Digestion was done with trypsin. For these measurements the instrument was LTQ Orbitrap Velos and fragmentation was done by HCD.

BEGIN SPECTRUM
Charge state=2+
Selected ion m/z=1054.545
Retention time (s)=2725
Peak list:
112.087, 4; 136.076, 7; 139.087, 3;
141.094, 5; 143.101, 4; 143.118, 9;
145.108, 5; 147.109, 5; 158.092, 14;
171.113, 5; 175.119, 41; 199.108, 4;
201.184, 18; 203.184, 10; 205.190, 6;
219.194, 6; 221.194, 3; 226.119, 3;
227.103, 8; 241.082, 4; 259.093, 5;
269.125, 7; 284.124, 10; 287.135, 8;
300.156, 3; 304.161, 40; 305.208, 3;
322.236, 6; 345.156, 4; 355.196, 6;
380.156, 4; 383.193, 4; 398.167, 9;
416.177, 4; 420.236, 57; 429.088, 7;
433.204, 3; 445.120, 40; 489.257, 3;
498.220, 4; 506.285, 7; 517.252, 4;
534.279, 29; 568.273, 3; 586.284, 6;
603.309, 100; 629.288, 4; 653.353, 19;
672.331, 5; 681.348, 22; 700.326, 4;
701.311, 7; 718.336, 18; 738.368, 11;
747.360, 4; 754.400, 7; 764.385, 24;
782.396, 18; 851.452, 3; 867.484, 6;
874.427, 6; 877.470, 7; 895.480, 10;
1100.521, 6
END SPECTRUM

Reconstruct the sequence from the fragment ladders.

Precursor record: m/z 1054.545 | charge 2+ | neutral mass 2107.075 Da.

y series read C-terminus first; origin at water plus a proton (19.018):
y1 175.119: +156.101 = R
y2 304.161: +129.042 = E
y3 433.204: +129.043 = E
y5 603.309: +170.105 = perhaps A + V, or G + L/I (order unknown)
y6 718.336: +115.027 = perhaps D
y(n) 874.427: +156.091 = perhaps R, or G + V (order unknown)
y(n) 1100.521: +226.094 = perhaps E + P (order unknown)
Difference between MH+ and the last y ion: 1007.56 = a stretch of undetermined residues

b ladder, read from the N-terminal end, beginning with a proton (1.007):
b1 420.236: +419.229 = D with the terminal +304.21
b2 534.279: +114.043 = N
b3 681.348: +147.069 = F
b4 782.396: +101.048 = T
b5 895.480: +113.084 = L/I

Between the cleavages of b 895.480 and y 1100.521, by the precursor mass: 113.09 = L/I

These singly charged ions give only part of the sequence: (+304.21)-DNFTLL<226.094><156.091><115.027><170.105>EER. L = Leu or Ile.

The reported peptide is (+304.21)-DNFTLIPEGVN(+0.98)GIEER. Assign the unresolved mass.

The gap of 226.094 is PE, calculated 226.095.
The gap of 156.091 is GV, calculated 156.090.
The gap of 115.027 is N(+0.98), calculated 115.027.
The gap of 170.105 is GI, calculated 170.106.
Peptide mass: 2107.074 Da (calculated).

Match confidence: 0.99
Fragment matches: 175.119 is y(1), 304.161 is y(2), 433.204 is y(3), 603.309 is y(5), 718.336 is y(6), 874.427 is y(8), 1100.521 is y(10), 420.236 is b(1), 534.279 is b(2), 681.348 is b(3), 782.396 is b(4), 895.480 is b(5), 158.092 is y(1)-NH3, 287.135 is y(2)-NH3, 416.177 is y(3)-NH3, 586.284 is y(5)-NH3, 700.326 is y(6)-H2O, 701.311 is y(6)-NH3, 517.252 is b(2)-NH3, 764.385 is b(4)-H2O, 877.470 is b(5)-H2O, 506.285 is a(2), 653.353 is a(3), 754.400 is a(4), 867.484 is a(5), 143.118 is int GI-CO, 171.113 is int GI, 199.108 is int PE-CO, 227.103 is int PE, 241.082 is int EE-H2O, 259.093 is int EE, 284.124 is int PEG, 300.156 is int GIE, 383.193 is int PEGV, 498.220 is int PEGVN(+0.98), 112.087 is imm R-NH3, 305.208 is intact tag